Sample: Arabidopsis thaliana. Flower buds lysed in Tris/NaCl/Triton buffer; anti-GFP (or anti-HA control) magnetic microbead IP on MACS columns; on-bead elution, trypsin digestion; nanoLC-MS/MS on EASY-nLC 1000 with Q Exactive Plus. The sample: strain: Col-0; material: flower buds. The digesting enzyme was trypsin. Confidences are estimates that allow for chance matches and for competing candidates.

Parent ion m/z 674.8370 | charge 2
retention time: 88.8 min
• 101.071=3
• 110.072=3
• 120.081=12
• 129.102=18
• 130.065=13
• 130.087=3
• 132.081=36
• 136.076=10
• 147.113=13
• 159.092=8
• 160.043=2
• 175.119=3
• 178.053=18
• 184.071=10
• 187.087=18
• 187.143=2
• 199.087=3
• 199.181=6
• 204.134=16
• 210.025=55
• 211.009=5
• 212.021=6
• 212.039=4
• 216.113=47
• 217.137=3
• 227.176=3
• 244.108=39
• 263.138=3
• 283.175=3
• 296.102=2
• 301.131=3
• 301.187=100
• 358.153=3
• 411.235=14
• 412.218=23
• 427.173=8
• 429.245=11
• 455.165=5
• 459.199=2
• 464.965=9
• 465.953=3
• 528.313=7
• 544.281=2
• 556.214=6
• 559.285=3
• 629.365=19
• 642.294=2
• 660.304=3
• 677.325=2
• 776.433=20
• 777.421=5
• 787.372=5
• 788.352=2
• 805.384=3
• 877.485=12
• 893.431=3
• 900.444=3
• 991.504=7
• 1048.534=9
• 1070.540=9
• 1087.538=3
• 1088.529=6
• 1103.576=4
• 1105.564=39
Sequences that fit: {"GWGGNTFTVQPGK": 0.99}
Modified residues: none | Molecular formula: C61H89N17O18 | Precursor error: +1.7 ppm | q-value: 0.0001 | Neutral mass: 1347.659 Da | Stretches of unproven order: G1-W2
Fragment ions: immonium Q at 101.071 | immonium F at 120.081 | y1-H2O at 129.102 | y1-NH3 at 130.087 | y1 at 147.113 | immonium W at 159.092 | y2 at 204.134 | a2 at 216.113 | b2 at 244.108 | y3-H2O at 283.175 | b3 at 301.131 | y3 at 301.187 | b4 at 358.153 | y4-H2O at 411.235 | y4-NH3 at 412.218 | y4 at 429.245 | b5-NH3 at 455.165 | y5 at 528.313 | y11-H2O^2+ at 544.281 | b6-NH3 at 556.214 | y6 at 629.365 | y7 at 776.433 | y8 at 877.485 | y9 at 991.504 | y10 at 1048.534 | y11-H2O at 1087.538 | y11-NH3 at 1088.529 | y11 at 1105.564